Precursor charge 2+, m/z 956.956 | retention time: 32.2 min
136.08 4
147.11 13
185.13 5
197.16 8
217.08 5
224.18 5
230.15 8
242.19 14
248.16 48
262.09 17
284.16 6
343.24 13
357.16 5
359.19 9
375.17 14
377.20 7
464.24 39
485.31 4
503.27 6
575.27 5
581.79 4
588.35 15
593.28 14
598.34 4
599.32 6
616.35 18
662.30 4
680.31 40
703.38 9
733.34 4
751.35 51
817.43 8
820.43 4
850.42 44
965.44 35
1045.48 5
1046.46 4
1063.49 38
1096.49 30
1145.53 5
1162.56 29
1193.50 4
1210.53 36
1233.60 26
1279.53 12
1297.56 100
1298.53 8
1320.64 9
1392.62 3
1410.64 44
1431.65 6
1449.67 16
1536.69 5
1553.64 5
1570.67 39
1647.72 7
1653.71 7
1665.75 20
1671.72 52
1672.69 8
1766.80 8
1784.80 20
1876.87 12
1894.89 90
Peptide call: KLTC[+57.0215]LSNMDVASESETK
How sure: 99%
Matched intensity: 85%
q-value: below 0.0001
Order not shown by the fragments: none
Fragment annotation:
136.08 4 ?
147.11 13 y1
185.13 5 ?
197.16 8 ?
217.08 5 int SE
224.18 5 b2-H2O
230.15 8 y2-H2O
242.19 14 b2
248.16 48 y2
262.09 17 int TC[+57.0215]
284.16 6 ?
343.24 13 b3
357.16 5 int LTC[+57.0215]-H2O
359.19 9 y3-H2O
375.17 14 int LTC[+57.0215]
377.20 7 y3
464.24 39 y4
485.31 4 ?
503.27 6 b4
575.27 5 y5-H2O
581.79 4 b10²⁺
588.35 15 a5
593.28 14 y5
598.34 4 b5-H2O
599.32 6 b5-NH3
616.35 18 b5
662.30 4 y6-H2O
680.31 40 y6
703.38 9 b6
733.34 4 y7-H2O
751.35 51 y7
817.43 8 b7
820.43 4 ?
850.42 44 y8
965.44 35 y9
1045.48 5 b9-H2O
1046.46 4 b9-NH3
1063.49 38 b9
1096.49 30 y10
1145.53 5 b10-NH3
1162.56 29 b10
1193.50 4 y11-NH3
1210.53 36 y11
1233.60 26 b11
1279.53 12 ?
1297.56 100 y12
1298.53 8 ?
1320.64 9 b12
1392.62 3 y13-H2O
1410.64 44 y13
1431.65 6 b13-H2O
1449.67 16 b13
1536.69 5 ?
1553.64 5 y14-NH3
1570.67 39 y14
1647.72 7 ?
1653.71 7 y15-H2O
1665.75 20 b15
1671.72 52 y15
1672.69 8 ?
1766.80 8 b16
1784.80 20 y16
1876.87 12 ?
1894.89 90 ?

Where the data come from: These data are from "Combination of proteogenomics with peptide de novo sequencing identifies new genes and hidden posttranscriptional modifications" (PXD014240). The analysed material came from Sordaria macrospora. Recorded for this sample: strain: R19027 (wild type); genotype: wild type; genome: PRJNA391581; material: mycelium; time: 7 days; medium: BMM liquid medium; method: trypsin digestion, pH 8. Proteins were digested with trypsin.